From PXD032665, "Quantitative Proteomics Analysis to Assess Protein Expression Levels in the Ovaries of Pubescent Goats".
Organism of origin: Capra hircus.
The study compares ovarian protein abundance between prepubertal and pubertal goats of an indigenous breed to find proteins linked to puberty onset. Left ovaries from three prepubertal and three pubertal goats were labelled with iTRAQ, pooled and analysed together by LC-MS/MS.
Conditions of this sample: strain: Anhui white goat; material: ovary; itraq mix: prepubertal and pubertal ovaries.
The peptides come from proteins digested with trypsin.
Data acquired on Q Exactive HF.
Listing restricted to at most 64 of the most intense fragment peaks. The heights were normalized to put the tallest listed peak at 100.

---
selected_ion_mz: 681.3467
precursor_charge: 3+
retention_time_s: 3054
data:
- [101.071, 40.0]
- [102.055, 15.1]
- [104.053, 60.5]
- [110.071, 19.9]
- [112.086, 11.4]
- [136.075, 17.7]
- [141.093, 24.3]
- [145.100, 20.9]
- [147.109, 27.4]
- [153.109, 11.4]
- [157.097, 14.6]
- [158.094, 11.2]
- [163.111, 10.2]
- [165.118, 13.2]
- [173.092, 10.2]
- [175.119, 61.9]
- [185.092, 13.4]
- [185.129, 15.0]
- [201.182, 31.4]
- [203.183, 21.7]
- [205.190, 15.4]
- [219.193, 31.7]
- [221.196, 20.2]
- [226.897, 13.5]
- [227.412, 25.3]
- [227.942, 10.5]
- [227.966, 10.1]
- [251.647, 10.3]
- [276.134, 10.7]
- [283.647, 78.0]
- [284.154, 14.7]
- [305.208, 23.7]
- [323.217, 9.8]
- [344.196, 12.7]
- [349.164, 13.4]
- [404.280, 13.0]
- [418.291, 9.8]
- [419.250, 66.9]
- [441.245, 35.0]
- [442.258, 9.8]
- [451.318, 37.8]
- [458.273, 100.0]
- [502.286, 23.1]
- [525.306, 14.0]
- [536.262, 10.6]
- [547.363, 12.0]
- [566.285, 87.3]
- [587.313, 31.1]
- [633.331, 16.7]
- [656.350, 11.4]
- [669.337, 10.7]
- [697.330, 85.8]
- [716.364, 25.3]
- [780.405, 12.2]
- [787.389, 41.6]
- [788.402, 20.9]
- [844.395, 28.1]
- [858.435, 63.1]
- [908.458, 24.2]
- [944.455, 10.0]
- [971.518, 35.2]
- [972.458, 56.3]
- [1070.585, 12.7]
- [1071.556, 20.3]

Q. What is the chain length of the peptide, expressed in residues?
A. 15 residues in total.

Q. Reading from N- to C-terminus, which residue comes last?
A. Arginine, i.e. R.

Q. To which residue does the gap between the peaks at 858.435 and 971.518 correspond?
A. The gap equals 113.083 and corresponds to leucine or isoleucine (L/I), which has a residue mass of 113.084.

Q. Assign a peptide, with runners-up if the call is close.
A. (itraq8)-NM(ox)MFQVLAAEEPSVR
Reliability: 0.98

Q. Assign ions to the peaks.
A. immonium Q (101.071), immonium E (102.055), immonium M (104.053), immonium R-NH3 (112.086), int. PS-CO (157.097), y1-NH3 (158.094), y1 (175.119), int. PS (185.092), int. LA (185.129), int. FQ (276.134), y3-NH3 (344.196), b1 (419.250), y4-NH3 (441.245), y4 (458.273), b2 (566.285), y5 (587.313), b3-CH4SO (633.331), a3 (669.337), b3 (697.330), y6 (716.364), b4-CH4SO (780.405), y7 (787.389), b4 (844.395), y8 (858.435), b5-CH4SO (908.458), y9 (971.518), b5 (972.458), y10 (1070.585)

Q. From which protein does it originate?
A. Sepiapterin reductase (SPR, A0A452FWA7), residues 184 to 198.

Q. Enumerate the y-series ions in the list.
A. y1, y4, y5, y6, y7, y8, y9 and y10.

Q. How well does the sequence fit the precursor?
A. Computed m/z 681.3499, giving -4.7 ppm error.